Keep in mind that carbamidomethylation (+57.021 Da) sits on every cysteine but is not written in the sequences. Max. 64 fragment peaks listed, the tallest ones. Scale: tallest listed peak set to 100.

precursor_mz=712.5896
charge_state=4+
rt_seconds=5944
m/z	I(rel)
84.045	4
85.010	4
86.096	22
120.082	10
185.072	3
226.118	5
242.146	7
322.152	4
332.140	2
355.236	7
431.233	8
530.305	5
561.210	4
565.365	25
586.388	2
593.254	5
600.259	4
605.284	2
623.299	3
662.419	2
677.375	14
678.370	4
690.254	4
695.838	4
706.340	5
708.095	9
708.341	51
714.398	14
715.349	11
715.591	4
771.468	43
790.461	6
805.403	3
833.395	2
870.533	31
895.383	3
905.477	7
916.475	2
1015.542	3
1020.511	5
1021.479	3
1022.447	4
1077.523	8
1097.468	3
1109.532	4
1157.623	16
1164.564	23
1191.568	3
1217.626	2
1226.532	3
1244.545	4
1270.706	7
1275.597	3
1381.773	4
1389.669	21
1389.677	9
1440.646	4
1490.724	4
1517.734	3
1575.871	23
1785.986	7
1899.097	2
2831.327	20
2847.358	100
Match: WFNDEKGYGFITPQSGDDLFVHFK (99%)
Modified residues: none
Calculated mass: 2846.3340 Da
Backbone bonds with an ion: 12 of 23
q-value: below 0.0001
Organism: Pseudomonas fluorescens
Fragment annotation: [(84.045, "immonium E-H2O"), (86.096, "immonium L/I"), (120.082, "immonium F"), (431.233, "y3"), (530.305, "y4"), (677.375, "y5"), (708.095, "prec-H2O^4+"), (708.341, "prec-NH3^4+"), (790.461, "y6"), (833.395, "b14-H2O^2+"), (905.477, "y7"), (1020.511, "y8"), (1022.447, "b8-H2O"), (1077.523, "y9"), (1097.468, "b9"), (1164.564, "y10"), (1191.568, "y21-H2O^2+"), (1226.532, "b10-H2O"), (1244.545, "b10"), (1275.597, "y11-NH3"), (1389.677, "y12"), (1440.646, "b12-H2O"), (1490.724, "y13")]

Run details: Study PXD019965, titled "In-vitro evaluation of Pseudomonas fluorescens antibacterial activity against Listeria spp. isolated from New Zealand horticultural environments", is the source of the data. The sample comes from Pseudomonas fluorescens. The sample: material: cells; medium: BHI broth; time: 24 h growth; extract: whole-cell lysate, tryptic digest. Digestion of the proteins employed trypsin. Mass spectrometer used: TripleTOF 6600.